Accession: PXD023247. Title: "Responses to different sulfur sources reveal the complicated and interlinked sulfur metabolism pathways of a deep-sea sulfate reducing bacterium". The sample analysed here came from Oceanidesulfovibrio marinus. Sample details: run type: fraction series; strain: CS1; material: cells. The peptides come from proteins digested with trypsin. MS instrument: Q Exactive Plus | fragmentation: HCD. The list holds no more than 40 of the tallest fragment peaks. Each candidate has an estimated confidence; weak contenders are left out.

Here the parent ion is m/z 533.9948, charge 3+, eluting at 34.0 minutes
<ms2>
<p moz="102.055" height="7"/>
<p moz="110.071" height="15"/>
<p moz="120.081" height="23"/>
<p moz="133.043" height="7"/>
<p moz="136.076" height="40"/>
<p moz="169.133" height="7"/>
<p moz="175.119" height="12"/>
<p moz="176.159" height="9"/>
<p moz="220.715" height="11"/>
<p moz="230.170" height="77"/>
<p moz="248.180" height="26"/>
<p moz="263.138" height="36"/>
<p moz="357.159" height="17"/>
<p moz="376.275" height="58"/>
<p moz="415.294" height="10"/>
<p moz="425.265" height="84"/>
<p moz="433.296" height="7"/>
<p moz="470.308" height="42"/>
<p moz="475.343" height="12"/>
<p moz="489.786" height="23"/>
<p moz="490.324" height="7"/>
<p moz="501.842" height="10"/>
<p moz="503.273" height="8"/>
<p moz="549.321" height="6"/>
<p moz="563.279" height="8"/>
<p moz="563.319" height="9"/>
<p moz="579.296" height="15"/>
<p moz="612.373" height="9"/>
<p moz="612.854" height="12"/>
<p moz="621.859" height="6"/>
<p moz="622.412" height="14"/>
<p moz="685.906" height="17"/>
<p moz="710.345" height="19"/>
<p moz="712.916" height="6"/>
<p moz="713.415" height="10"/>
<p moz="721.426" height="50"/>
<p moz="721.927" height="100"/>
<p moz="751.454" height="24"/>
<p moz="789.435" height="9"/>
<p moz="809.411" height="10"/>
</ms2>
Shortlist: {"[TMT6plex]-FK[TMT6plex]DEFVK[TMT6plex]": "confident"}
Modified residues: a TMT 6/10/11-plex tag on the N-terminus, a TMT 6/10/11-plex tag on K2 and a TMT 6/10/11-plex tag on K7 | Chemical formula: C68[13C]12H125N12[15N]3O18 | Theoretical neutral mass: 1598.9641 Da | Precursor mass error: -0.9 ppm | Explained intensity: 40% | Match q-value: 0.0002
Ions assigned:
| m/z | ion |
|---|---|
| 102.055 | immonium E |
| 120.081 | immonium F |
| 230.170 | tag ion |
| 376.275 | y1 |
| 425.265 | b3^2 |
| 475.343 | y2 |
| 489.786 | b4^2 |
| 563.319 | b5^2 |
| 612.373 | y6^2 |
| 612.854 | b6^2 |
| 622.412 | y3 |
| 751.454 | y4 |